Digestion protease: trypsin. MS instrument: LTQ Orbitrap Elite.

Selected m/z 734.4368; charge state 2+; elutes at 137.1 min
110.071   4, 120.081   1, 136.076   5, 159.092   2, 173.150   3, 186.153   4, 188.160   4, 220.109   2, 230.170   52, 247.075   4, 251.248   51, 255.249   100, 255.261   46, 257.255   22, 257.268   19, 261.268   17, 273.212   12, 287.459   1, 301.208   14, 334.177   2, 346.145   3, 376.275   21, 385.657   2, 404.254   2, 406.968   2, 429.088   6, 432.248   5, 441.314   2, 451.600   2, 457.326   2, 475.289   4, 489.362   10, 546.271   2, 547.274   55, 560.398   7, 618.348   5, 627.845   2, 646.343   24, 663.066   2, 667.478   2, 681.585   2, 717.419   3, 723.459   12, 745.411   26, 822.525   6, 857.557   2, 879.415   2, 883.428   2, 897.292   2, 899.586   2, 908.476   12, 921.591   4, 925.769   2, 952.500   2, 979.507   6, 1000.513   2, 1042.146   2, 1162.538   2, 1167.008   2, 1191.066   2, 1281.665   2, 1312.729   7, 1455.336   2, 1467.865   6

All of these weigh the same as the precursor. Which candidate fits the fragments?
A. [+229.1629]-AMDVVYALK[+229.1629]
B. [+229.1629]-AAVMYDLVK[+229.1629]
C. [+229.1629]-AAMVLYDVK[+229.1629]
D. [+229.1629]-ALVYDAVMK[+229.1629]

A, which is [+229.1629]-AMDVVYALK[+229.1629].

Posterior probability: 99%
Labelled peaks: 136.076 is imm. Y, 230.170 is whole tag, 273.212 is a(1), 301.208 is b(1), 334.177 is int. VYA, 346.145 is int. MDV, 376.275 is y(1), 404.254 is a(2), 432.248 is b(2), 489.362 is y(2), 547.274 is b(3), 560.398 is y(3), 618.348 is a(4), 646.343 is b(4), 717.419 is a(5), 723.459 is y(4), 745.411 is b(5), 822.525 is y(5), 908.476 is b(6), 921.591 is y(6), 979.507 is b(7), 1467.865 is p